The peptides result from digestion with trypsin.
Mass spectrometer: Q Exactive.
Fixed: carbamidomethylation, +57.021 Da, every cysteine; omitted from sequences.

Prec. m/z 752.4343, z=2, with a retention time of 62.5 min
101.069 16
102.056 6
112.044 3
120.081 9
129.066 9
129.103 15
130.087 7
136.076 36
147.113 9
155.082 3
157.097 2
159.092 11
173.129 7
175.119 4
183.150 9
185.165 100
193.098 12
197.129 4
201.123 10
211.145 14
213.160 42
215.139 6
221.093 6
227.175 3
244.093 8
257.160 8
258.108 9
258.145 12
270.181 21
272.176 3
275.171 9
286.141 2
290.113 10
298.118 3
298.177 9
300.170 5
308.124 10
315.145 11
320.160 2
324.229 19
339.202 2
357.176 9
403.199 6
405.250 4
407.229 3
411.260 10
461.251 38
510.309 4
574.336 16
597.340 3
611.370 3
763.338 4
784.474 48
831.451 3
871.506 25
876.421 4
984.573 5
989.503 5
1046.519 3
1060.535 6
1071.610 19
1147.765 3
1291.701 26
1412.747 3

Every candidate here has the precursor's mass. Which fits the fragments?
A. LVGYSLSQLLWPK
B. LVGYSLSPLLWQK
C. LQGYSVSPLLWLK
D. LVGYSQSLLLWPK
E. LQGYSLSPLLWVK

(B)

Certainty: 0.99
Peak identities: y(1) = 147.113, y(2) = 275.171, y(3) = 461.251, y(4) = 574.336, y(6) = 784.474, y(7) = 871.506, y(8) = 984.573, y(9) = 1071.610, y(11) = 1291.701, b(2) = 213.160, b(3) = 270.181, y(1)-H2O = 129.103, y(1)-NH3 = 130.087, y(2)-H2O = 257.160, y(2)-NH3 = 258.145, a(2) = 185.165, VG internal = 157.097, SL-CO internal = 173.129, PL-CO internal = 183.150, GY-CO internal = 193.098, SL internal = 201.123, PL internal = 211.145, GY internal = 221.093, LL internal = 227.175, LW-CO internal = 272.176, GYS-H2O internal = 290.113, LSP internal = 298.177, LW internal = 300.170, GYS internal = 308.124, WQ internal = 315.145, VGY internal = 320.160, PLL internal = 324.229, LSPL internal = 411.260, PLLW internal = 510.309, Imm-Y = 136.076, Imm-W = 159.092